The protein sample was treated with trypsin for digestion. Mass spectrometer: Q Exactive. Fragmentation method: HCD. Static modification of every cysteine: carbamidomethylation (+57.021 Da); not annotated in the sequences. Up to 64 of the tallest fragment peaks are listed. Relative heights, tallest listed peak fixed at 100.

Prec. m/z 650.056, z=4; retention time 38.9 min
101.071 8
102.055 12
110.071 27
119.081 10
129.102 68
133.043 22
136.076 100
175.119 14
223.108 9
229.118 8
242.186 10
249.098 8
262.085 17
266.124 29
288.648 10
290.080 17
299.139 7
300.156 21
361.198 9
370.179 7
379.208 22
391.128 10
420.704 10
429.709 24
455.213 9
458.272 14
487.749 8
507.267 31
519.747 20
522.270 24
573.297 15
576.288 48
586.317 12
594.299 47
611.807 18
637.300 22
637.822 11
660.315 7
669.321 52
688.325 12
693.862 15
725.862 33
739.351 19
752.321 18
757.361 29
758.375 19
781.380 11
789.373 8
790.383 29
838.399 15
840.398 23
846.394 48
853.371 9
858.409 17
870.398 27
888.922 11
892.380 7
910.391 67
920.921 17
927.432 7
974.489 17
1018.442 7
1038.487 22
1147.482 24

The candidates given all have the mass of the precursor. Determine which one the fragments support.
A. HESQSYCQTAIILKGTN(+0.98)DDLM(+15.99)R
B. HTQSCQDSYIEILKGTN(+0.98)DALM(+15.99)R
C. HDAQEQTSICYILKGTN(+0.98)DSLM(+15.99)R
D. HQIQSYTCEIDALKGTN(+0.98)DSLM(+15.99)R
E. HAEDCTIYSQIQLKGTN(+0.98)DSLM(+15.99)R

D - HQIQSYTCEIDALKGTN(+0.98)DSLM(+15.99)R.

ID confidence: very strong
Annotated peaks:
175.119: y1 +R
522.270: y4 +SLM(+15.99)
637.300: y5 +D
752.321: y6 +N(+0.98)
853.371: y7 +T
910.391: y8 +G
1038.487: y9 +K
519.747: y9(2+)
576.288: y10(2+) +L
611.807: y11(2+) +A
669.321: y12(2+) +D
725.862: y13(2+) +I
790.383: y14(2+) +E
870.398: y15(2+) +C
920.921: y16(2+) +T
266.124: b2 +HQ
379.208: b3 +I
507.267: b4 +Q
594.299: b5 +S
757.361: b6 +Y
858.409: b7 +T
429.709: b7(2+)
1018.442: b8 +C
1147.482: b9 +E
458.272: y4-64
573.297: y5-64
688.325: y6-64
789.373: y7-64
846.394: y8-64
892.380: y8-18
974.489: y9-64
487.749: y9-64(2+)
660.315: y12-18(2+)
693.862: y13-64(2+)
781.380: y14-18(2+)
838.399: y15-64(2+)
888.922: y16-64(2+)
249.098: b2-17
361.198: b3-18
288.648: b5-18(2+)
739.351: b6-18
370.179: b6-18(2+)
840.398: b7-18
420.704: b7-18(2+)
229.118: internal ID
242.186: internal LK
262.085: internal TC
290.080: internal CE
300.156: internal IDA
391.128: internal TCE
101.071: Q immonium
102.055: E immonium
110.071: H immonium
133.043: C(cam) immonium
136.076: Y immonium